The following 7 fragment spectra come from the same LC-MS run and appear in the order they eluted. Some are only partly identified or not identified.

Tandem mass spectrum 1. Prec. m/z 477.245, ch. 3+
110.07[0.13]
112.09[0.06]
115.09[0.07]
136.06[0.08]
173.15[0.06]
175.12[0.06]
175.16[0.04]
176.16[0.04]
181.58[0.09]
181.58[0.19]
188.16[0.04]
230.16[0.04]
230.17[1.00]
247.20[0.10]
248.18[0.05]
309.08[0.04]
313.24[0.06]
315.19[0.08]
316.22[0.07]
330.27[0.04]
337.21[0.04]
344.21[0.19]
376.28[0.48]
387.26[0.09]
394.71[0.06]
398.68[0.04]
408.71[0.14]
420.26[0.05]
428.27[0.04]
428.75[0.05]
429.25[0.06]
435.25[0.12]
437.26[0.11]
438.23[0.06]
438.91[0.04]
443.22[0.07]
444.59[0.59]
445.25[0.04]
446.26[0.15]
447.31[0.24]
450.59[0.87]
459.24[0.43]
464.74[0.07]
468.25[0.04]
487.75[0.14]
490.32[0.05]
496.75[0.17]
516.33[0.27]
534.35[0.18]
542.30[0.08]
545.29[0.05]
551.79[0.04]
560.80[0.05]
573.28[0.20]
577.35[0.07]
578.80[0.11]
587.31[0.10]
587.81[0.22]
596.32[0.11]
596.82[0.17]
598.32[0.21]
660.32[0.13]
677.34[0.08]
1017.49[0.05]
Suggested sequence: [TMT6plex]-NDNSRS[Phospho]AK[TMT6plex] [85%] or [TMT6plex]-NDNS[Phospho]RSAK[TMT6plex] [10%]
Positional isomers that this scan does not fully resolve.
Molecular formula: C49[13C]8H99N16[15N]2O22P; Matched intensity: 45%; Cleavages seen: 7 of 7; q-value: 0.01; Protein match: Monocarboxylate transporter, putative (PF3D7_0926400, C0H564); Protein's organism: Plasmodium falciparum; Observed mass: 1428.713 Da
Explained peaks for the leading candidate:
230.17,whole tag
444.59,parent-H3PO4+++
376.28,y1+
459.24,b2+
516.33,y3-H3PO4+
447.31,y2+
573.28,b3+
344.21,b1+
408.71,b5++
660.32,b4+
437.26,y6-H3PO4++
316.22,a1+
443.22,b6-H3PO4++
112.09,imm. R-NH3
545.29,a3+

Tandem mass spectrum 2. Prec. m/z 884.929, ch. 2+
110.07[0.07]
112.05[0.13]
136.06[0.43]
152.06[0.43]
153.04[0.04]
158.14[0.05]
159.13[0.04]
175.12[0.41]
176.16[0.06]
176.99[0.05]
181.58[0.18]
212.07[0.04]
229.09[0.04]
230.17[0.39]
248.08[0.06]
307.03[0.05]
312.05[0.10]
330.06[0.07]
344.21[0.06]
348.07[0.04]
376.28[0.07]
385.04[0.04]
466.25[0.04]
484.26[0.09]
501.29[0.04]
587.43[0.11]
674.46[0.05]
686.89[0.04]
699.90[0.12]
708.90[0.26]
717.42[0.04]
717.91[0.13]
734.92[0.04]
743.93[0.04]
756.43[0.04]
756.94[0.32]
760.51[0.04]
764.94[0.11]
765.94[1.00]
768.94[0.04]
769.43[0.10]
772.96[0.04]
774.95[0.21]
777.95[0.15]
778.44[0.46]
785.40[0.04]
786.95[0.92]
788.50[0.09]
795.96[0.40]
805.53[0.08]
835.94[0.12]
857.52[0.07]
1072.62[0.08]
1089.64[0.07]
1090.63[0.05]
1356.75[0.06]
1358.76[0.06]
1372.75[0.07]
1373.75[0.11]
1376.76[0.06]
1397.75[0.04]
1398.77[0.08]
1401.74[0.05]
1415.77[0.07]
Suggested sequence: [TMT6plex]-K[TMT6plex]SNS[Phospho]TNS[Phospho]TRR [25%] or [TMT6plex]-K[TMT6plex]SNS[Phospho]TNST[Phospho]RR [20%] or [TMT6plex]-K[TMT6plex]SNSTNS[Phospho]T[Phospho]RR [10%] or [TMT6plex]-K[TMT6plex]SNST[Phospho]NS[Phospho]TRR [5%] or anything else [40%]
Positional isomers that this scan does not fully resolve.
Observed mass: 1767.843 Da
Explained peaks for the leading candidate:
175.12,y1+
230.17,whole tag
835.94,parent-H3PO4++
587.43,b1+
788.50,b3+
1072.62,b6-H3PO4+
857.52,b4-H3PO4+
674.46,b2+
760.51,a3+
501.29,y4-H3PO4+

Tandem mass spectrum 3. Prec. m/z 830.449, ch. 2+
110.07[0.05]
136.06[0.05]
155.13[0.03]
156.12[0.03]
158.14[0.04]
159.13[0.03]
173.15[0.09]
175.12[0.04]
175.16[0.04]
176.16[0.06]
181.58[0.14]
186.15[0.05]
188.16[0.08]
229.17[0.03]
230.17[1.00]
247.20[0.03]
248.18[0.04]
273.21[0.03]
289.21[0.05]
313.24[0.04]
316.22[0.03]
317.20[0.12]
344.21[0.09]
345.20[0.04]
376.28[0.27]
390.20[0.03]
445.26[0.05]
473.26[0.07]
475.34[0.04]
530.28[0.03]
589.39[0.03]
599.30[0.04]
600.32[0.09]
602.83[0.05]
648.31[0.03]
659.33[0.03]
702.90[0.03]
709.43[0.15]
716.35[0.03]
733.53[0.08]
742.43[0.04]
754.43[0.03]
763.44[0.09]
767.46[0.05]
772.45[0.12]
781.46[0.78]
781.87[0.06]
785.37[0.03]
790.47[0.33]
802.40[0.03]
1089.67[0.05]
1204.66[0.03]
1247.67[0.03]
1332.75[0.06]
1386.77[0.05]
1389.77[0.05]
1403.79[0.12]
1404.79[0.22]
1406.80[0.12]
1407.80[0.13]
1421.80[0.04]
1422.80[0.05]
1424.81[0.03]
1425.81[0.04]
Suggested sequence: [TMT6plex]-NEGS[Phospho]TEK[TMT6plex]K[TMT6plex] [60%] or [TMT6plex]-NEGST[Phospho]EK[TMT6plex]K[TMT6plex] [20%] or anything else [20%]
Positional isomers that this scan does not fully resolve.
Protein match: Uncharacterized protein (PF3D7_1237900, Q8I544); Protein's organism: Plasmodium falciparum; Observed mass: 1658.883 Da
Explained peaks for the leading candidate:
230.17,whole tag
781.46,parent-H3PO4++
376.28,y1+
344.21,b1+
733.53,y2+
473.26,b2+
1089.67,y6-H3PO4+
445.26,a2+
599.30,b4-H3PO4+
316.22,a1+
530.28,b3+

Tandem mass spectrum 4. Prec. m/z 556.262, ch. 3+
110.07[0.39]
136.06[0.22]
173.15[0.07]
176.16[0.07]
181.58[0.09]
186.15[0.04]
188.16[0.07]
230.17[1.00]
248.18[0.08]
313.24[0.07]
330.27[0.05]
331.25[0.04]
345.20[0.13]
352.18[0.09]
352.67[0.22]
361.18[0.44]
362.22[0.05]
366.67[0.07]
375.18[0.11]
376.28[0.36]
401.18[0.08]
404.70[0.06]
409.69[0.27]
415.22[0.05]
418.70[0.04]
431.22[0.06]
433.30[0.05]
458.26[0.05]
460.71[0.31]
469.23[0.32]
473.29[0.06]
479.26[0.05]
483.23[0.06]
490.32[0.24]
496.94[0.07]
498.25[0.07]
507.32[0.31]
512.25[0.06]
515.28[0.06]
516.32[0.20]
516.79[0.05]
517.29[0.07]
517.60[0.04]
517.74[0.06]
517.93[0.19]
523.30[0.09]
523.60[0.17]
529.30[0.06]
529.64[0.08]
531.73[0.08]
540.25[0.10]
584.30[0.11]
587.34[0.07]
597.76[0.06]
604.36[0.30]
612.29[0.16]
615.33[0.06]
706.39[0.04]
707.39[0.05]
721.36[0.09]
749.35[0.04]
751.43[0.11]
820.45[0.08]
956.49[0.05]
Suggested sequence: [TMT6plex]-MMET[Phospho]FNNNK[TMT6plex] [20%] or [TMT6plex]-ENDFNSTSS[Phospho]K[TMT6plex] [10%] or [TMT6plex]-ENDFNSTS[Phospho]SK[TMT6plex] [5%] or [TMT6plex]-ENDFNS[Phospho]TSSK[TMT6plex] [5%] or anything else [60%]
Observed mass: 1665.764 Da
Explained peaks for the leading candidate:
230.17,whole tag
376.28,y1+
604.36,y3+
490.32,y2+
523.60,parent-H3PO4+++
587.34,y3-NH3+
473.29,y2-NH3+

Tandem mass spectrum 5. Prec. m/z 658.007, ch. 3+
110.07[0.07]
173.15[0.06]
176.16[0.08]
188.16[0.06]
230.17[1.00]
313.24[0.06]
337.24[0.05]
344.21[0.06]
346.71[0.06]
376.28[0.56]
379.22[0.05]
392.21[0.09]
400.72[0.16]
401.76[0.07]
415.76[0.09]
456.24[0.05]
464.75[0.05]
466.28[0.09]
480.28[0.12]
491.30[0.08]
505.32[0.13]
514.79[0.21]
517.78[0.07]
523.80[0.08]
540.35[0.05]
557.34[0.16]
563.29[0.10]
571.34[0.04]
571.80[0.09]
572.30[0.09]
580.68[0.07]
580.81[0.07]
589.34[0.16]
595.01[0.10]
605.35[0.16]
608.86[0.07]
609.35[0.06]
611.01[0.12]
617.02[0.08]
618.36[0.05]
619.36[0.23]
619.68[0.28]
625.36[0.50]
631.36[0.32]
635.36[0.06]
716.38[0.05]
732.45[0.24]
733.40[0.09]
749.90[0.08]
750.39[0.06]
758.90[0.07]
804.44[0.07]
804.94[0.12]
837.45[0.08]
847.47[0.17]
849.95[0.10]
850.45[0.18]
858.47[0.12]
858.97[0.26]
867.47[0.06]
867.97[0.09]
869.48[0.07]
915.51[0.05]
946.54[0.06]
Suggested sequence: [TMT6plex]-NEESK[TMT6plex]M[Oxidation]C[Carbamidomethyl]NEK[TMT6plex] [80%] or anything else [20%]
Observed mass: 1970.999 Da
Explained peaks:
230.17,whole tag
376.28,y1+
619.36,y3+
514.79,b5-H2O++
505.32,y2+
523.80,b5++
344.21,b1+
750.39,y8++

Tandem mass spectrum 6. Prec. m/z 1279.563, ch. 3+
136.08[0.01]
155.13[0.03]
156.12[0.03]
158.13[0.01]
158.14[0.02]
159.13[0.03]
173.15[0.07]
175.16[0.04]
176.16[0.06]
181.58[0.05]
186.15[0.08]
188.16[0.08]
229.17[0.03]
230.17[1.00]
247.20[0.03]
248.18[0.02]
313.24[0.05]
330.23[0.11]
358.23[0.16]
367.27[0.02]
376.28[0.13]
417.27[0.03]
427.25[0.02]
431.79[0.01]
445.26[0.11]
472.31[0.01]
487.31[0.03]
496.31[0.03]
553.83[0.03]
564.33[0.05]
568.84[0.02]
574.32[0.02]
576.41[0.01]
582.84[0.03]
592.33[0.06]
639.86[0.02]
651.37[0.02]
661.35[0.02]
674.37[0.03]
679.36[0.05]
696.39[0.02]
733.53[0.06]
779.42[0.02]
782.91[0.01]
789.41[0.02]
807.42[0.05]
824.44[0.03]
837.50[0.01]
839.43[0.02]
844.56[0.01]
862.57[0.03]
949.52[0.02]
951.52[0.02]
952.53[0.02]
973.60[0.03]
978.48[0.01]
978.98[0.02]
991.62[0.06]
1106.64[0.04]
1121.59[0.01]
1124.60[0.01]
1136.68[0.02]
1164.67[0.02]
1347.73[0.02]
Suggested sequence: no confident match
Observed mass: 3835.667 Da

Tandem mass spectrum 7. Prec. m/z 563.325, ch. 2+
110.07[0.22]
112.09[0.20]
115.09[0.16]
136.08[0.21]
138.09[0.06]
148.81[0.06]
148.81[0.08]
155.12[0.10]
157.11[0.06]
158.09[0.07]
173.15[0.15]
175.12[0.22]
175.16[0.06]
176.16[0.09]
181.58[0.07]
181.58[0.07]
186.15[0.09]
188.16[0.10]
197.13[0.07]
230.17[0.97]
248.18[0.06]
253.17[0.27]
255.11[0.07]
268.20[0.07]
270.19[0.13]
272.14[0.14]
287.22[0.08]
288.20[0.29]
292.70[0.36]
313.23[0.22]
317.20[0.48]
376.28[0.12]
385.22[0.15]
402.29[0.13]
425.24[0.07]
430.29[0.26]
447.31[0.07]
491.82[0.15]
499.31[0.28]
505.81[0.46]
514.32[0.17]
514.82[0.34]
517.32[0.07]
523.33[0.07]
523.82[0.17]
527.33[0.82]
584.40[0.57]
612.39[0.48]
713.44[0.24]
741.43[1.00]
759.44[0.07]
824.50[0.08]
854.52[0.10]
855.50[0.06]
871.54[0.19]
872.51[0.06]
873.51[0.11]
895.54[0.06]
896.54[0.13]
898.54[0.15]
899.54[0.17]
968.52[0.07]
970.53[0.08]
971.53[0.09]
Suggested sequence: unidentified
Observed mass: 1124.635 Da

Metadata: Biological source: Plasmodium falciparum 3D7. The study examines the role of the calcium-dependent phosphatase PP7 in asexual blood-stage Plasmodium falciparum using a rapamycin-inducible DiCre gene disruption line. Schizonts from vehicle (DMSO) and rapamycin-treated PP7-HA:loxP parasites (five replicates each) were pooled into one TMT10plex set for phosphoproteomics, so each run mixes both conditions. Sample conditions: strain: 3D7 DiCre PP7-HA:loxP; material: schizonts (saponin-lysed parasite pellet); medium: RPMI 1640 with Albumax II in human erythrocytes; extract: SMOAC phosphopeptide enrichment, basic reversed-phase fractionation; tmt channels: vehicle (DMSO) vs rapamycin-induced PP7 disruption, 5 each; fraction: fraction 4. Cleaved with trypsin. Instrument = Orbitrap Eclipse; fragmentation = HCD.